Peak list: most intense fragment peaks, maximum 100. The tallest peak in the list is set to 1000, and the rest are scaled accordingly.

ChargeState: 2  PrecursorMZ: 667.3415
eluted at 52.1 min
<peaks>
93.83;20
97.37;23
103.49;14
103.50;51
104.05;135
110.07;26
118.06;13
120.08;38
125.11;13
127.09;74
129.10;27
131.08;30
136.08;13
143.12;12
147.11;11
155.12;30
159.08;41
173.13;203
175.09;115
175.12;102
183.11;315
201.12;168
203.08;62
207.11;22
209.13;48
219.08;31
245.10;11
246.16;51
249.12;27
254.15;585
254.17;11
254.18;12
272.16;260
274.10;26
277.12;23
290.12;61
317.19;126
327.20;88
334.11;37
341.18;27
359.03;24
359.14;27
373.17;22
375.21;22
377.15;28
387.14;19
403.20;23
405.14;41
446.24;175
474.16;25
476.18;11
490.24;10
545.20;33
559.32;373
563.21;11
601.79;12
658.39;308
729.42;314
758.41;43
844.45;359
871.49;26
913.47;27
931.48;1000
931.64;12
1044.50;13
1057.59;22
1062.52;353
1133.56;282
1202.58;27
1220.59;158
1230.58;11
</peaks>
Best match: LSAMSDAVIEAAR (prob. 0.99)
Mods: none
Elemental formula: C55H96N16O20S
Theoretical neutral mass: 1332.6708 Da
Cleavages seen: 12 of 12
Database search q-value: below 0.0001
Organism: Paracoccus denitrificans
Measured neutral mass: 1332.668 Da
Order not fixed by the main ion series: none
Peak assignments:
- 104.05: immonium M
- 131.08: SA-CO internal
- 159.08: SA internal
- 173.13: a2
- 175.09: AM-CO internal
- 175.12: y1
- 183.11: b2-H2O
- 201.12: b2
- 203.08: AM internal
- 219.08: MS internal
- 246.16: y2
- 254.15: b3-H2O
- 272.16: b3
- 274.10: SDA internal
- 290.12: SAM internal
- 317.19: y3
- 334.11: MSD internal
- 373.17: SDAV internal
- 375.21: a4
- 377.15: SAMS internal
- 403.20: b4
- 405.14: AMSD internal
- 446.24: y4
- 490.24: b5
- 559.32: y5
- 601.79: y12-H2O++
- 658.39: y6
- 729.42: y7
- 844.45: y8
- 913.47: y9-H2O
- 931.48: y9
- 1044.50: y10-H2O
- 1062.52: y10
- 1133.56: y11
- 1202.58: y12-H2O
- 1220.59: y12

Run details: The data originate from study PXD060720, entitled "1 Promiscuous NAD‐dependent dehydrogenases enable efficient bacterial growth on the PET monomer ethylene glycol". The sample was sourced from Paracoccus denitrificans SD1. Sample conditions: material: cells. Protease for the digest: trypsin. Instrument used: Orbitrap Exploris 480. Fragmentation used: HCD.